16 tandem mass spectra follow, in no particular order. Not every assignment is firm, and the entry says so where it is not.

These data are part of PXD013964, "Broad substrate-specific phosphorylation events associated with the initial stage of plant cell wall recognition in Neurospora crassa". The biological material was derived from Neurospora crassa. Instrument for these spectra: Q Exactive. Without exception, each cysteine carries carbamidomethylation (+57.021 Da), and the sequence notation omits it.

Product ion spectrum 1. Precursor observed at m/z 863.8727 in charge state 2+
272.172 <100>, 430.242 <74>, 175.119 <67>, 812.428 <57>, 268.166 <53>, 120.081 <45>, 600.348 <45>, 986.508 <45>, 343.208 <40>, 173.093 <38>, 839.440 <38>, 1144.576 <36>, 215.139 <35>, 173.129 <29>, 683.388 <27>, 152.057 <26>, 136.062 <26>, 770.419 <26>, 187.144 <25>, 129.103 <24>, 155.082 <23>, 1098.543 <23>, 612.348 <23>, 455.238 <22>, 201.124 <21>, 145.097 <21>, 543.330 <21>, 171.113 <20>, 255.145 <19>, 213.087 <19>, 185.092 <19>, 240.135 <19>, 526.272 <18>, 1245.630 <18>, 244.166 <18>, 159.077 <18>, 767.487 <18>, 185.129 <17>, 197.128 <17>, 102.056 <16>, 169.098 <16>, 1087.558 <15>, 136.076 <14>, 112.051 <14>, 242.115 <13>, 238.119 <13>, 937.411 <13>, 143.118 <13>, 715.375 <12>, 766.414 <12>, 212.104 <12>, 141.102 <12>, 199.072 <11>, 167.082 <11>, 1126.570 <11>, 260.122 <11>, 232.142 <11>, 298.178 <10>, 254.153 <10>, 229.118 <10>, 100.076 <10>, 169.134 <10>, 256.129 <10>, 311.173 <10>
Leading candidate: ATLTGTFS[Phospho]SAS[Phospho]ISAPR
Reliability: toss-up
Alternative assignments: ATLT[Phospho]GTFSSAS[Phospho]ISAPR [long shot]; ATLTGT[Phospho]FSSAS[Phospho]ISAPR [long shot]
These differ only in where the modification sits.
Assignments (best match):
272.17 → y2
430.24 → y4
175.12 → y1
268.17 → b3-H2O
120.08 → immonium F
343.21 → y3
173.09 → b2
683.39 → y7-H3PO4
770.42 → y8-H3PO4
155.08 → b2-H2O
612.35 → y6-H3PO4
145.10 → a2
543.33 → y5
255.15 → y2-NH3
242.12 → internal-TGT-H2O
238.12 → internal-SAP-H2O
937.41 → y9-H3PO4
260.12 → internal-TGT
256.13 → internal-SAP

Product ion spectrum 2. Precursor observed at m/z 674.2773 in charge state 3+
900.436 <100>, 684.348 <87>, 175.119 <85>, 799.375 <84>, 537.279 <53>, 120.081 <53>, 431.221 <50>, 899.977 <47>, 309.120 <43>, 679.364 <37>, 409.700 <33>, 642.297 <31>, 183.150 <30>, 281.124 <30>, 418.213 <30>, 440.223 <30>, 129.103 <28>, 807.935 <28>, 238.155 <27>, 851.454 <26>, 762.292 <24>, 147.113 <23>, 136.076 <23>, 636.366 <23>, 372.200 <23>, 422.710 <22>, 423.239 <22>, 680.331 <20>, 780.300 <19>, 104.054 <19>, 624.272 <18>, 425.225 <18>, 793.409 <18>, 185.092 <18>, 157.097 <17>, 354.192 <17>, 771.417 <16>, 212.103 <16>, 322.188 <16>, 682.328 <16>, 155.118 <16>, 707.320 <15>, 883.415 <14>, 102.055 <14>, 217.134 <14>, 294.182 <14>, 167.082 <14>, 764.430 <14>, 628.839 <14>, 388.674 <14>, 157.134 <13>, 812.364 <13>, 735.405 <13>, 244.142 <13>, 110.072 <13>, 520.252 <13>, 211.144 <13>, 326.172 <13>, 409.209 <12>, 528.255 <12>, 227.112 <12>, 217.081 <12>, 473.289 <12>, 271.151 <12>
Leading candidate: SRQS[Phospho]SNTS[Phospho]LTDFNTFR
Reliability: long shot
Alternative assignments: SRQS[Phospho]SNT[Phospho]SLTDFNTFR [long shot]; SRQSS[Phospho]NTS[Phospho]LTDFNTFR [long shot]; SRQSS[Phospho]NT[Phospho]SLTDFNTFR [long shot]
These differ only in where the modification sits.
Assignments (best match):
684.35 → y5
175.12 → y1
799.38 → y6
537.28 → y4
120.08 → immonium F
642.30 → b6-H3PO4
372.20 → b3
423.24 → y3
354.19 → b3-H2O
322.19 → y2
244.14 → b2
520.25 → y4-NH3
528.26 → b5-H3PO4
227.11 → b2-NH3

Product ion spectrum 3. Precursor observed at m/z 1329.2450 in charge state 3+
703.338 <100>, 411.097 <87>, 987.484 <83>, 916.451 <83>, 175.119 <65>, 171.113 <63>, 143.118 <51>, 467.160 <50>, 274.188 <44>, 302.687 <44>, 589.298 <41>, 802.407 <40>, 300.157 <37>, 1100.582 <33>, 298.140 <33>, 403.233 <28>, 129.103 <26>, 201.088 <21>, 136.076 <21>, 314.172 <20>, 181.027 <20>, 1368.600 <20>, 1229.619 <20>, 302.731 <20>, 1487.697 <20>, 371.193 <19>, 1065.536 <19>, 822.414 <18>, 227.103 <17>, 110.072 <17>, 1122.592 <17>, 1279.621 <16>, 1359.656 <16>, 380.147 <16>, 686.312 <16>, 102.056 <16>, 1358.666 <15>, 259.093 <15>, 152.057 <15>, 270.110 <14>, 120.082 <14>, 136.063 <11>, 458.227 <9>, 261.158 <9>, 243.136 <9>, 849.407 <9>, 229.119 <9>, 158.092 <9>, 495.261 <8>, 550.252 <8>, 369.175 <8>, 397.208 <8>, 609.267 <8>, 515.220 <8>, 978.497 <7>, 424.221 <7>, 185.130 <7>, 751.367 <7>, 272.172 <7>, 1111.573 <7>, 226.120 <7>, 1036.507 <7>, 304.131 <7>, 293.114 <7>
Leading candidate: no confident match

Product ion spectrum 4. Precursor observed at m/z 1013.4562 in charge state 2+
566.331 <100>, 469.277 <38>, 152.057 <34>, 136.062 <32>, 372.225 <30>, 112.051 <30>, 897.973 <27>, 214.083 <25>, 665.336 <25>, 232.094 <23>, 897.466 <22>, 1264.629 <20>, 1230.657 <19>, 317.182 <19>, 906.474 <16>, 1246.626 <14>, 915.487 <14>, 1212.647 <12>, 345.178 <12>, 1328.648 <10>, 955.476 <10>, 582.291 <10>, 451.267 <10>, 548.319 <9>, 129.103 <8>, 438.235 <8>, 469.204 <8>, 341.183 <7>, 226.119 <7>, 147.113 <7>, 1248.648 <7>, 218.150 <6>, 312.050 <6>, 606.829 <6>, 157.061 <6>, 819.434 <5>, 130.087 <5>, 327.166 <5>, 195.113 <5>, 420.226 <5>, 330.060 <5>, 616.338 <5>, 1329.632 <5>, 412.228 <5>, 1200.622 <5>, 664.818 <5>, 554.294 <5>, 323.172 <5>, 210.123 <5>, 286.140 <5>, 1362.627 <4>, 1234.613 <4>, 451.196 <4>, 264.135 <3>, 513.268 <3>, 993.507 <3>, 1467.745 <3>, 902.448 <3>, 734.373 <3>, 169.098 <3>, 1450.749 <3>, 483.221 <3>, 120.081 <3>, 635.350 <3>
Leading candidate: SSGLSS[Phospho]VPASRPSS[Phospho]PPPGAK
Reliability: toss-up
Alternative assignments: SSGLS[Phospho]SVPASRPSS[Phospho]PPPGAK [long shot]
These differ only in where the modification sits.
Assignments (best match):
566.33 → y6
469.28 → y5
372.23 → y4
214.08 → b3-H2O
232.09 → b3
1230.66 → y13-H3PO4
317.18 → a4
345.18 → b4
1328.65 → y13
129.10 → y1-H2O
226.12 → internal-PGA
147.11 → y1
218.15 → y2
157.06 → b2-H2O
819.43 → y9-H3PO4
130.09 → y1-NH3
327.17 → b4-H2O
195.11 → internal-PP
420.23 → internal-PPPGA
1329.63 → y13 isotope
412.23 → internal-PASR
664.82 → y13++
323.17 → internal-PPGA
169.10 → internal-PA
635.35 → y7-H3PO4

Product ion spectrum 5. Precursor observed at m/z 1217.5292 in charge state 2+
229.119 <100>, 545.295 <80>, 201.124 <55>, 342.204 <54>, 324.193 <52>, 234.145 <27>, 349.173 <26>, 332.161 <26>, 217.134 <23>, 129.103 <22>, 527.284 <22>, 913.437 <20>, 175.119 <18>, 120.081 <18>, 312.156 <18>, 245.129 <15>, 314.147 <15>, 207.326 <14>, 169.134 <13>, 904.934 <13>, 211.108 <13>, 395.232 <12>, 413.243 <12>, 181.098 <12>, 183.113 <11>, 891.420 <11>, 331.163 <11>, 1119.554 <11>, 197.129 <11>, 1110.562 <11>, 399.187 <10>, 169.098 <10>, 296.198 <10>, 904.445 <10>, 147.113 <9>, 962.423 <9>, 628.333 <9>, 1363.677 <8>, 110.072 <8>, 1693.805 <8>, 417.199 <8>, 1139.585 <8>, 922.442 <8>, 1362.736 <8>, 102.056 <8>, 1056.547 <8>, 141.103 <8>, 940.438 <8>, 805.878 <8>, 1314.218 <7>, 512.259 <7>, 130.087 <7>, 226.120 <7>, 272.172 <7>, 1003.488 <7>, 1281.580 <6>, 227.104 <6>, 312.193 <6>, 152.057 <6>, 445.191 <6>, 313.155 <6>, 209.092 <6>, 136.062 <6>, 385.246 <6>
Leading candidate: EVLAPFSMS[Phospho]HTNGRTT[Phospho]PVDSK
Reliability: long shot
Alternative assignments: EVLAPFS[Phospho]MSHTNGRTT[Phospho]PVDSK [long shot]; EVLAPFSMSHT[Phospho]NGRTT[Phospho]PVDSK [long shot]
These differ only in where the modification sits.
Assignments (best match):
229.12 → b2
545.30 → y5
201.12 → a2
342.20 → b3
324.19 → b3-H2O
234.15 → y2
349.17 → y3
332.16 → internal-PFS
217.13 → internal-PF-CO
129.10 → y1-H2O
527.28 → y5-H2O
120.08 → immonium F
312.16 → internal-PVD
245.13 → internal-PF
314.15 → internal-PFS-H2O
169.13 → internal-PV-CO
211.11 → b2-H2O
395.23 → b4-H2O
413.24 → b4
331.16 → y3-H2O
197.13 → internal-PV
399.19 → internal-PVDS
169.10 → internal-AP
147.11 → y1
962.42 → y17-H3PO4++
628.33 → y6-H3PO4
110.07 → immonium H
102.06 → a1
1056.55 → y10-H3PO4
141.10 → internal-AP-CO
130.09 → y1-NH3
313.16 → internal-PVD isotope
385.25 → a4

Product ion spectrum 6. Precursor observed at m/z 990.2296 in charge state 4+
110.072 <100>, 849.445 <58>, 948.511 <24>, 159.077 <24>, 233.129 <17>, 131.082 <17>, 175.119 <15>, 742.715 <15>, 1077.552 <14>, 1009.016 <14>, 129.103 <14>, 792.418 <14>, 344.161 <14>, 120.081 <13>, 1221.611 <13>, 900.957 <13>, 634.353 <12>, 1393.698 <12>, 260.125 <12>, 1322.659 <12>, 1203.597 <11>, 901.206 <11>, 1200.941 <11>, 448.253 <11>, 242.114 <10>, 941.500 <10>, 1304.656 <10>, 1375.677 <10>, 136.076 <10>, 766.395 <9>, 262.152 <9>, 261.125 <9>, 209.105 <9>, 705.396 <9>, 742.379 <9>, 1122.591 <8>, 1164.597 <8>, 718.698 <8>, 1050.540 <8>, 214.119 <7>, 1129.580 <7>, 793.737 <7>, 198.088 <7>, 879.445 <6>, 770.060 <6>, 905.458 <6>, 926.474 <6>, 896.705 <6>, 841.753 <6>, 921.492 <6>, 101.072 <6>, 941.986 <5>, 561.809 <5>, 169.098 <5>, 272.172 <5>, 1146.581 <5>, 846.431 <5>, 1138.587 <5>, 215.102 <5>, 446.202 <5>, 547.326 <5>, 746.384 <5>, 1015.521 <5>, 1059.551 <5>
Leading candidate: no confident match

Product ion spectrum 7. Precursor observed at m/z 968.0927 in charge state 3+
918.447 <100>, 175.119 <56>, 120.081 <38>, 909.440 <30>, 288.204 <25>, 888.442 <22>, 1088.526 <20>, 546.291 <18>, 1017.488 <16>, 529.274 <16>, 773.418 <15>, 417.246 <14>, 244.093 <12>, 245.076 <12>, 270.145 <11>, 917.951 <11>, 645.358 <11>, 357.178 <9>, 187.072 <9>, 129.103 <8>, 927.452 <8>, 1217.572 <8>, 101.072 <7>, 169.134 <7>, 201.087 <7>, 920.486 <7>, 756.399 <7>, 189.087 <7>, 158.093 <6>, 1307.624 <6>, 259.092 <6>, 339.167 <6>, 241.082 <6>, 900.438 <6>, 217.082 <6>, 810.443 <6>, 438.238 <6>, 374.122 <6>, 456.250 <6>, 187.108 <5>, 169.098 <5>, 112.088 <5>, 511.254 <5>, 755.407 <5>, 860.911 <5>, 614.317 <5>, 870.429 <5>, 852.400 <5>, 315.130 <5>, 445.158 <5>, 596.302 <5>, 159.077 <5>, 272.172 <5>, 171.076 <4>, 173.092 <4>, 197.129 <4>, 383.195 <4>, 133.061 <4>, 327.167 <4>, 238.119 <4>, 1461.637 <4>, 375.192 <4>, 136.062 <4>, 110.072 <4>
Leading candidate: none found

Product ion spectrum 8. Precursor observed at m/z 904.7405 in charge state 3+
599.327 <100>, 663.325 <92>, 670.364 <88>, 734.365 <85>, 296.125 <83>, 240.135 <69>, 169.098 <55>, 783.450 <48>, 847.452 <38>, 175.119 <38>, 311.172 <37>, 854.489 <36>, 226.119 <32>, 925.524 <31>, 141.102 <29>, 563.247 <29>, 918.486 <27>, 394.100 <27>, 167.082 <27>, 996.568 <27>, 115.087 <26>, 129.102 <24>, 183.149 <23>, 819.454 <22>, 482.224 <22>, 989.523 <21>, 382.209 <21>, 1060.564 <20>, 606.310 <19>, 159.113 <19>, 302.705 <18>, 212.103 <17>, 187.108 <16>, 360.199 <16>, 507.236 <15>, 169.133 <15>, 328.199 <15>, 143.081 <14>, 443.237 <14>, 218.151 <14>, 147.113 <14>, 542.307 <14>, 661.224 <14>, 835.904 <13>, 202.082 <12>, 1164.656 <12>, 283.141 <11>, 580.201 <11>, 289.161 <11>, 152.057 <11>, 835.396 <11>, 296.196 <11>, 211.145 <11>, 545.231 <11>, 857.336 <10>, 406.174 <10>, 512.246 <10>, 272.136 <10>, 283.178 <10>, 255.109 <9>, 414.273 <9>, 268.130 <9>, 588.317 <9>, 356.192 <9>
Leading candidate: S[Phospho]VPSEPST[Phospho]PVAASNPAAAAIAGVM[Oxidation]ANR
Reliability: long shot
Alternative assignments: S[Phospho]VPSEPSTPVAAS[Phospho]NPAAAAIAGVM[Oxidation]ANR [long shot]; SVPS[Phospho]EPSTPVAAS[Phospho]NPAAAAIAGVM[Oxidation]ANR [long shot]; SVPS[Phospho]EPST[Phospho]PVAASNPAAAAIAGVM[Oxidation]ANR [long shot]
These differ only in where the modification sits.
Assignments (best match):
599.33 → y6-CH4SO
663.33 → y6
670.36 → y7-CH4SO
734.37 → y7
240.14 → internal-PAA
169.10 → b2-H3PO4
783.45 → y8-CH4SO
847.45 → y8
175.12 → y1
311.17 → internal-PAAA
854.49 → y9-CH4SO
925.52 → y10-CH4SO
918.49 → y9
996.57 → y11-CH4SO
482.22 → b5-H3PO4
989.52 → y10
382.21 → internal-PAAAA
1060.56 → y11
606.31 → y5
360.20 → y3
507.24 → y4
443.24 → y4-CH4SO
542.31 → y5-CH4SO
1164.66 → y13-CH4SO
283.14 → internal-NPA
580.20 → b5
289.16 → y2
272.14 → y2-NH3

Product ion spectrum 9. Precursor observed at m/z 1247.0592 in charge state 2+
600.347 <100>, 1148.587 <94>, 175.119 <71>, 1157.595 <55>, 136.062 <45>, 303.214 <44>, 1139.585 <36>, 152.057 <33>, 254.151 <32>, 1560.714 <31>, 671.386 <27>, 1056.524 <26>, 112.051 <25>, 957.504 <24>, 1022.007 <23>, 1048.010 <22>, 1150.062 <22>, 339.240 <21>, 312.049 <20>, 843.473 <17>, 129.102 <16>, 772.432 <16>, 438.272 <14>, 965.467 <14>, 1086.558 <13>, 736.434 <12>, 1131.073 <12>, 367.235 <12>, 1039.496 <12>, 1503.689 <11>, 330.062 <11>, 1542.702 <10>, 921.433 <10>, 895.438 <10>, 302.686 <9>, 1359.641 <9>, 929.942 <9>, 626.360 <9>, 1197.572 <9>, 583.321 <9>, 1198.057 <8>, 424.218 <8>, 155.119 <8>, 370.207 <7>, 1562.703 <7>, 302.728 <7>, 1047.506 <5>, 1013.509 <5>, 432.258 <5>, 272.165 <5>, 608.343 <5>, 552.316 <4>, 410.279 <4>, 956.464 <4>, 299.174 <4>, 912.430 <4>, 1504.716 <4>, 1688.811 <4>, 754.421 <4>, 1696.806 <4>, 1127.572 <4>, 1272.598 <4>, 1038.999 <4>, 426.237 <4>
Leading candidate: not identified

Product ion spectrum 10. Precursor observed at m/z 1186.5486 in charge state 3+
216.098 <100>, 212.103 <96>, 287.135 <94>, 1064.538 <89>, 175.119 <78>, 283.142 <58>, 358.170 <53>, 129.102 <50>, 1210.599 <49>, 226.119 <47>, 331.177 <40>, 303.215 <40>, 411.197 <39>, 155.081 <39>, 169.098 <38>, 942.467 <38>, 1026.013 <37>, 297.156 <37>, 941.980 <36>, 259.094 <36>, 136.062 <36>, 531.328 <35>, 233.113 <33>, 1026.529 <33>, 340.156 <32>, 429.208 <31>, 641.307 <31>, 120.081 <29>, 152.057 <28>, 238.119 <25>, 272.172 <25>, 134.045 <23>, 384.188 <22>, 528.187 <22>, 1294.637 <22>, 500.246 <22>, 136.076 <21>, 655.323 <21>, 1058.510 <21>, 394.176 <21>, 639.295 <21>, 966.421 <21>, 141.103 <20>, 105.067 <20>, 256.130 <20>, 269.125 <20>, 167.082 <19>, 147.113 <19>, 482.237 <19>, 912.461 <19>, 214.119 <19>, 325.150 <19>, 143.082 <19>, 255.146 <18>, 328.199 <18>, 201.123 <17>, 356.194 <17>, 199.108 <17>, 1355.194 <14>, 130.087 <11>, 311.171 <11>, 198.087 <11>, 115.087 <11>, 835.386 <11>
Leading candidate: unknown

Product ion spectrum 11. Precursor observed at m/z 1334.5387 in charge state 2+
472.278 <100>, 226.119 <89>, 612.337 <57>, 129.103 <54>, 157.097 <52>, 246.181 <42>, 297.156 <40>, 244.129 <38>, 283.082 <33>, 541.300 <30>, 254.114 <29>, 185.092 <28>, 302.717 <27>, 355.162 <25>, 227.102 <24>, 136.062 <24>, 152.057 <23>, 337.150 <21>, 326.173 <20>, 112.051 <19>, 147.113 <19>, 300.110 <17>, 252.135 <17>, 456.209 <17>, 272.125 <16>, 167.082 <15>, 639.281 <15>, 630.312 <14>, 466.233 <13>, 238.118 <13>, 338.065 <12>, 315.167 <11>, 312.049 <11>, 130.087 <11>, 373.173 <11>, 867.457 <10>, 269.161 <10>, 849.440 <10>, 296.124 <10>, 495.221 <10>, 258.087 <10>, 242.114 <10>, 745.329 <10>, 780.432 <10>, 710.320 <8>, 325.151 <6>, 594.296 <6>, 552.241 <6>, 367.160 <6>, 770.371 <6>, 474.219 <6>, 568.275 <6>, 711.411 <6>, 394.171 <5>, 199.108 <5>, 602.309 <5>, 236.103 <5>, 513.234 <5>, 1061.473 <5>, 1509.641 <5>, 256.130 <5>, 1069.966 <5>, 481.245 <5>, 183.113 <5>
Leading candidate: no peptide assigned

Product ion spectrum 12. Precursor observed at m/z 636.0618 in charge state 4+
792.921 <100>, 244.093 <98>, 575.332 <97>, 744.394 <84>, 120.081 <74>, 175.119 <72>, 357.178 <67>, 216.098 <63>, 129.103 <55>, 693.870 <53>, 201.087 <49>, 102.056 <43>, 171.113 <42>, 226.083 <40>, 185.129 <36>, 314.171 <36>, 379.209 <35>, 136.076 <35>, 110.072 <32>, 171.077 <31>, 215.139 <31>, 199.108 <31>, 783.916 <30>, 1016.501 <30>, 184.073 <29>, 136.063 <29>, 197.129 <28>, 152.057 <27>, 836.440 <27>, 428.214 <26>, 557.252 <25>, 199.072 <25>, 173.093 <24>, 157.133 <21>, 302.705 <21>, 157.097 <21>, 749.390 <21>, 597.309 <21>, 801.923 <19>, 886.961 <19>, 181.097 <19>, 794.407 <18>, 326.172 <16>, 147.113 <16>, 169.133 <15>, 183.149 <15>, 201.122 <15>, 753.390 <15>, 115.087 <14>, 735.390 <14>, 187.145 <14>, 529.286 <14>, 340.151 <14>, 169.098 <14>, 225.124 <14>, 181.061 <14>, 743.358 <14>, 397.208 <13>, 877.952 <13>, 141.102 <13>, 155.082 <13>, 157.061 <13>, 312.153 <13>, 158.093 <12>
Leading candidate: unknown

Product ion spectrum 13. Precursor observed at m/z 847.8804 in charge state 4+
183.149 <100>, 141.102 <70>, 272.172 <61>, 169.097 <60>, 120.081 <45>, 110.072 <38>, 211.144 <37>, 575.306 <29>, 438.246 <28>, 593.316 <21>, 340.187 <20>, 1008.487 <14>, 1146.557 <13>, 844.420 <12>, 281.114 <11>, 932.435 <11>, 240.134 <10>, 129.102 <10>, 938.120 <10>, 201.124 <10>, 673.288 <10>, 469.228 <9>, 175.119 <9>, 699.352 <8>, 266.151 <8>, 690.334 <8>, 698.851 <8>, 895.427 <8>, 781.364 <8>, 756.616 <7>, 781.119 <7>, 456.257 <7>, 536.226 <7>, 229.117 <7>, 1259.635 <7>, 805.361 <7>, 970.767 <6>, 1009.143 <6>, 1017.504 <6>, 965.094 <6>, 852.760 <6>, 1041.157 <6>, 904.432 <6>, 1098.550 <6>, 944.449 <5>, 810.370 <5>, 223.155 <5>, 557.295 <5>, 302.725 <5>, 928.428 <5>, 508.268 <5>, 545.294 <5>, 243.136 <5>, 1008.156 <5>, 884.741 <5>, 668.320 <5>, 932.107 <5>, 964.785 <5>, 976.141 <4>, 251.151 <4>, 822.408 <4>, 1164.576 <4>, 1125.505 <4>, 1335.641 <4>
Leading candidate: no reliable match

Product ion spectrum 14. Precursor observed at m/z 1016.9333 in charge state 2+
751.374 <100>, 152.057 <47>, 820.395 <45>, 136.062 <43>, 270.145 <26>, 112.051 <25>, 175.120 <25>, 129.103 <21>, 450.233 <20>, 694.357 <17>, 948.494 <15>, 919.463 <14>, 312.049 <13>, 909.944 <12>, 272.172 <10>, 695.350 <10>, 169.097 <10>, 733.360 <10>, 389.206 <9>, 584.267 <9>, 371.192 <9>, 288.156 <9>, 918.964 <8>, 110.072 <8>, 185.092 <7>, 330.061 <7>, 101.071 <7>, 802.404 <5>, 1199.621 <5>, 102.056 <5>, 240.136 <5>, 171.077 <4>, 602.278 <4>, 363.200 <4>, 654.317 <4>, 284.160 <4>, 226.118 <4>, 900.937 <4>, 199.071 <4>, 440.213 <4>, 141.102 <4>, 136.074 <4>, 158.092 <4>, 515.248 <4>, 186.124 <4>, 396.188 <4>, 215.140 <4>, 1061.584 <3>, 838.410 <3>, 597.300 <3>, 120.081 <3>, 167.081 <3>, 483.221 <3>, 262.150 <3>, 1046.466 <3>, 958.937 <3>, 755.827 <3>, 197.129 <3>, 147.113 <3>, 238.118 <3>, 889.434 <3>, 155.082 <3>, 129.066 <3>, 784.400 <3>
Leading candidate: SSLTSGS[Phospho]SSIKS[Phospho]PGFSTSR
Reliability: long shot
Alternative assignments: SSLTSGSS[Phospho]SIKS[Phospho]PGFSTSR [long shot]; SSLTS[Phospho]GSSSIKS[Phospho]PGFSTSR [long shot]; SSLTSGSSS[Phospho]IKS[Phospho]PGFSTSR [long shot]
These differ only in where the modification sits.
Assignments (best match):
751.37 → y7
820.40 → y8-H3PO4
270.15 → b3-H2O
175.12 → y1
450.23 → y4
948.49 → y9-H3PO4
733.36 → y7-H2O
389.21 → b4
371.19 → b4-H2O
288.16 → b3
602.28 → b7-H3PO4
363.20 → y3
654.32 → y6
158.09 → y1-NH3
515.25 → b6-H2O
215.14 → internal-LT
1061.58 → y10-H3PO4
597.30 → y5
120.08 → immonium F
262.15 → y2
1046.47 → y9
197.13 → internal-LT-H2O
889.43 → b10-H3PO4
155.08 → internal-PG

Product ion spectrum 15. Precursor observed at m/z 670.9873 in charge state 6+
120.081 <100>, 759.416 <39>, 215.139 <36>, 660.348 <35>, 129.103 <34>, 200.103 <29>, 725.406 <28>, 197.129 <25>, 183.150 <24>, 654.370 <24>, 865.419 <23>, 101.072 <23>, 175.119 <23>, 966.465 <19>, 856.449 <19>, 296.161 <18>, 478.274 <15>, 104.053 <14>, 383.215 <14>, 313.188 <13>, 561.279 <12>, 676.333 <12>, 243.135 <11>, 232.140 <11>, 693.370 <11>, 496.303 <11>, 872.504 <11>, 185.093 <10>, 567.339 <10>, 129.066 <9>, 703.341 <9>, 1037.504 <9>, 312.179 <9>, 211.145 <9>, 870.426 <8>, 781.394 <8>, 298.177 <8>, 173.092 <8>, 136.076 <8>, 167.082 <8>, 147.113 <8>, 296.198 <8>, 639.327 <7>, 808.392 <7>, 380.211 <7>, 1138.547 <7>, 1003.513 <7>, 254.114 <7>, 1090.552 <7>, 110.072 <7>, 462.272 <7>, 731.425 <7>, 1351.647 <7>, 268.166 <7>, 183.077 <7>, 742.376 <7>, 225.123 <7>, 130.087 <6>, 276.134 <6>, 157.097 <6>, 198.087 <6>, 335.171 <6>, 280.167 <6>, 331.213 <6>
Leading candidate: unidentified

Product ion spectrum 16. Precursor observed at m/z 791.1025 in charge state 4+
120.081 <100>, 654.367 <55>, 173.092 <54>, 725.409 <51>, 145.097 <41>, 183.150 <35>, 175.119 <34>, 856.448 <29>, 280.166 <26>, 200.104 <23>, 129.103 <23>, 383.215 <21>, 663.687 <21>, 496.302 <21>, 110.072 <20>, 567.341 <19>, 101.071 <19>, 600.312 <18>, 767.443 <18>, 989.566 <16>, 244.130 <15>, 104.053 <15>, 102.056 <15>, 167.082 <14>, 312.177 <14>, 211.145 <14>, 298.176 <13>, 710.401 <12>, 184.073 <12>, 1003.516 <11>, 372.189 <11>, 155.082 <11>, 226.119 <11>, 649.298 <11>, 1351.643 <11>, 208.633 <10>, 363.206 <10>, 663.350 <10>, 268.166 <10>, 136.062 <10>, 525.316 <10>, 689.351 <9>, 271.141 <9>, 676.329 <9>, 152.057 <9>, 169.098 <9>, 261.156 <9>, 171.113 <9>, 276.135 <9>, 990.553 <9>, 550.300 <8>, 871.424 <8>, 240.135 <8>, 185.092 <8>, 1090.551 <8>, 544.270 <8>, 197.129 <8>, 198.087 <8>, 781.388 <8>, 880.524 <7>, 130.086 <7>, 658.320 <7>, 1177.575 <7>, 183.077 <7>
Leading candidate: no confident match